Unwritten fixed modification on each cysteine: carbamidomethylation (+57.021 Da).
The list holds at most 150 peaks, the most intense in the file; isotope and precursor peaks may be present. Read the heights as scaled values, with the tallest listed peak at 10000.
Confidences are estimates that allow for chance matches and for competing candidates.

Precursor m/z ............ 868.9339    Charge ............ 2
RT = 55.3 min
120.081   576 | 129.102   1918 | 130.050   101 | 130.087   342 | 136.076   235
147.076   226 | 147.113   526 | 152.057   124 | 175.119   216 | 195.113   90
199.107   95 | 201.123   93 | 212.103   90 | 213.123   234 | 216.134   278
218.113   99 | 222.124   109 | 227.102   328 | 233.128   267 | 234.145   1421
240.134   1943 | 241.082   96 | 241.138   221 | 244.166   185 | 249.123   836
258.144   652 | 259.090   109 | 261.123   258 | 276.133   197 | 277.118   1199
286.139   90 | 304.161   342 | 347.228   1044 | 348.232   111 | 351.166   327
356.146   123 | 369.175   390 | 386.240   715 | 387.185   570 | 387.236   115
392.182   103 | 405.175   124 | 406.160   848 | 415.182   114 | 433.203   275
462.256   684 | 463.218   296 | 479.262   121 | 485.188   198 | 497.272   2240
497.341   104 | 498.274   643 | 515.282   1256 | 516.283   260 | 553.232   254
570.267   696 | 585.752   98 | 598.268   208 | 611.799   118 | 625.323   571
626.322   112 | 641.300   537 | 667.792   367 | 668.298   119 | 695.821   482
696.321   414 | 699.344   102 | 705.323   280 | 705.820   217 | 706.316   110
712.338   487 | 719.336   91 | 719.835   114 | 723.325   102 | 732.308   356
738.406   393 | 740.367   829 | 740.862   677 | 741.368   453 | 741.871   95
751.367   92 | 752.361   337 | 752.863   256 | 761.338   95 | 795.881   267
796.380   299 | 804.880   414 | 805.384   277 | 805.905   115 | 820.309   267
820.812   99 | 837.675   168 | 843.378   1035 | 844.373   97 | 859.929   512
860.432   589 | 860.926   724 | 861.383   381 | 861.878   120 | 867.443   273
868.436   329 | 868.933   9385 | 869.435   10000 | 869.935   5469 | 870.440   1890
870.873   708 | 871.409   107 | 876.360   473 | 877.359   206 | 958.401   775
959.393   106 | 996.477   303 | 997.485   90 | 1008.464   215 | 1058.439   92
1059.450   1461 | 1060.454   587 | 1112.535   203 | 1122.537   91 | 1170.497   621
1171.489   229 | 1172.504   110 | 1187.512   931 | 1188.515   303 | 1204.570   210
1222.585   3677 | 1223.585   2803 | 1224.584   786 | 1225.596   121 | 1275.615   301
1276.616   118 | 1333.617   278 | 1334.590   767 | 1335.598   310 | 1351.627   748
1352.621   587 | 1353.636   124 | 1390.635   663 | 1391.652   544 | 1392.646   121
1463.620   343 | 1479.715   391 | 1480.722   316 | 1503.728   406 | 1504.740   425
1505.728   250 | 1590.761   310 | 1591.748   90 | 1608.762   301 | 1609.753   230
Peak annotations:
  129.10 y_1-H2O+
  130.09 y_1-NH3+
  136.08 immonium Y
  147.11 y_1+
  199.11 internal EP-CO
  201.12 internal LS
  216.13 y_2-H2O+
  227.10 internal EP
  234.15 y_2+
  240.13 b_2-H2O+
  241.08 internal EE-H2O
  241.14 b_2-H2O+ iso1
  258.14 b_2+
  259.09 internal EE
  347.23 y_3+
  348.23 y_3+ iso1
  356.15 internal EPE
  369.18 internal EKE-H2O
  386.24 b_3+
  387.19 internal EKE
  392.18 internal LYD
  462.26 y_4+
  485.19 internal EPEE
  497.27 b_4-H2O+
  498.27 b_4-H2O+ iso1
  515.28 b_4+
  516.28 b_4+ iso1
  598.27 internal PEEEL
  611.80 y_10++
  625.32 y_5+
  626.32 y_5+ iso1
  667.79 y_11-NH3++
  668.30 y_11-NH3++ iso1
  695.82 b_11++
  696.32 b_11++ iso1
  738.41 y_6+
  740.37 y_12++
  740.86 y_12++ iso1
  741.37 y_12++ iso2
  741.87 y_12++ iso3
  752.36 b_12++
  752.86 b_12++ iso1
  761.34 internal PEEELY
  795.88 b_13++
  796.38 y_13-NH3++
  804.88 y_13++
  805.38 y_13++ iso1
  859.93 precursor-H2O++
  860.43 precursor-NH3++
  860.93 precursor-NH3++ iso1
  868.93 precursor++
  869.44 precursor++ iso1
  869.94 precursor++ iso2
  870.44 precursor++ iso3
  996.48 y_8+
  997.49 y_8+ iso1
  1112.54 b_9+
  1204.57 y_10-H2O+
  1222.59 y_10+
  1223.59 y_10+ iso1
  1224.58 y_10+ iso2
  1225.60 y_10+ iso3
  1275.62 b_10+
  1276.62 b_10+ iso1
  1333.62 y_11-H2O+
  1334.59 y_11-NH3+
  1335.60 y_11-NH3+ iso1
  1351.63 y_11+
  1352.62 y_11+ iso1
  1353.64 y_11+ iso2
  1390.64 b_11+
  1479.72 y_12+
  1480.72 y_12+ iso1
  1503.73 b_12+
  1504.74 b_12+ iso1
  1590.76 b_13+
  1608.76 y_13+
  1609.75 y_13+ iso1
Putative peptide: KEKEPEEELYDLSK
Assignment confidence: very strong
Next best: none close
Precursor error: +0.9 ppm
Source protein: Fermitin family homolog 3 (FERMT3, Q86UX7)
Location: 153-166
Neutral mass: 1735.853 Da
Residues the ladder does not order: P5-E6

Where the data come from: The biological material was derived from Homo sapiens. Recorded for this sample: material: peripheral blood mononuclear cell nuclear extract; treatment: none (nuclear proteome); extract: nuclear extract, FASP digest; method: label-free, SAX fractionation; fraction: SAX pH 3. enzyme=trypsin. MS2 fragmentation method: HCD.